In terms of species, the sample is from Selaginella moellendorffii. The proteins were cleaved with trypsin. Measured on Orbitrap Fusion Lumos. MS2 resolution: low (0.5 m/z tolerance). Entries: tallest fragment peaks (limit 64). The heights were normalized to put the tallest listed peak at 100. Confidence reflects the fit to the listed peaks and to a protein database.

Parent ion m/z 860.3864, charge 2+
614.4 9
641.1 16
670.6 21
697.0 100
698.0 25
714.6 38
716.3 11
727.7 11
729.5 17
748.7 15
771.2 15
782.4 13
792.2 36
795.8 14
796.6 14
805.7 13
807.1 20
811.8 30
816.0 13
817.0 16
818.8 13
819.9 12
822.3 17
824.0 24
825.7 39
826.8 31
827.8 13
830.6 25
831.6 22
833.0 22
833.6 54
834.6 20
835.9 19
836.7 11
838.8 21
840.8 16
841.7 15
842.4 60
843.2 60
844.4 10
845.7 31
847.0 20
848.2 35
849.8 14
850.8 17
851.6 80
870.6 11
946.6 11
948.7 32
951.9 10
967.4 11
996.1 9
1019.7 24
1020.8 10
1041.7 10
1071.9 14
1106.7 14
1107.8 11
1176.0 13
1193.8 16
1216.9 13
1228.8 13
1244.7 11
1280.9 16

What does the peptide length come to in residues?
15 amino acid residues.

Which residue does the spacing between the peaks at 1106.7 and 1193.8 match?
The two peaks differ by 87.1; this matches serine (S), residue mass 87.0.

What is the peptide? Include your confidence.
- EYFSSSADYGHLTSR (high)

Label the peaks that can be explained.
ion	m/z
y6	670.6
y7	833.6
y8	948.7
y9	1019.7
y10	1106.7
y11	1193.8
y12	1280.9
y12++	641.1
y13++	714.6
b5	614.4
b11	1244.7
parent-H2O++	851.6
y7 M+1	834.6
y9 M+1	1020.8
y10 M+1	1107.8

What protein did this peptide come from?
Uncharacterized protein DL1A-1 (DL1A-1, D8SVZ5), residues 265 to 279.

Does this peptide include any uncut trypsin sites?
No site was missed.

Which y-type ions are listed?
y6, y7, y8, y9, y10, y11, y12 and y13.